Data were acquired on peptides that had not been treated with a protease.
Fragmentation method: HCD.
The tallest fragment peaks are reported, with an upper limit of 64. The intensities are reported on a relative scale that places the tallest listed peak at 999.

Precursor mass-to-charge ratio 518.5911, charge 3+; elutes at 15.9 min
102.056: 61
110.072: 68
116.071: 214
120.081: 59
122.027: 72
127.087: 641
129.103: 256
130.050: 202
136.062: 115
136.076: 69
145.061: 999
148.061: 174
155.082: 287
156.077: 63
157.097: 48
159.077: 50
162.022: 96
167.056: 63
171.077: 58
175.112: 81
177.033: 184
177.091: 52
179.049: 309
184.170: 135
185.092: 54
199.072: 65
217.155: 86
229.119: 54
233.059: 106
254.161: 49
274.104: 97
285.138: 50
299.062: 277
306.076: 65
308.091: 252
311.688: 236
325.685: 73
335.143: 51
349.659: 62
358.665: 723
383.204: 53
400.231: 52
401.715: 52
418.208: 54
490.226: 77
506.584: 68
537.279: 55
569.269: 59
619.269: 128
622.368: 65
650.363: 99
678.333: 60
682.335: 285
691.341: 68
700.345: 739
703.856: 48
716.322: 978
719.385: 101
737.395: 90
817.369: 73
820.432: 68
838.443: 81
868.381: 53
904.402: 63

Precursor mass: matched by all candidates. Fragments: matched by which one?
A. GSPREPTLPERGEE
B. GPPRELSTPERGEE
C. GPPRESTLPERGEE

Answer B: GPPRELSTPERGEE.

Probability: 0.99
Interpreted peaks: y1 (148.061) | y4 (490.226) | y5 (619.269) | y6 (716.322) | y6²⁺ (358.665) | y7 (817.369) | y8 (904.402) | y12²⁺ (700.345) | b2 (155.082) | b5 (537.279) | b6 (650.363) | b6²⁺ (325.685) | b7 (737.395) | b8 (838.443) | b13²⁺ (703.856) | y1-H2O (130.050) | y6-H2O²⁺ (349.659) | y12-H2O²⁺ (691.341) | b7-H2O (719.385) | b8-H2O (820.432) | a2 (127.087) | a6 (622.368) | int. PR (254.161) | int. PRE (383.204) | int. PERGE (569.269) | immonium E (102.056)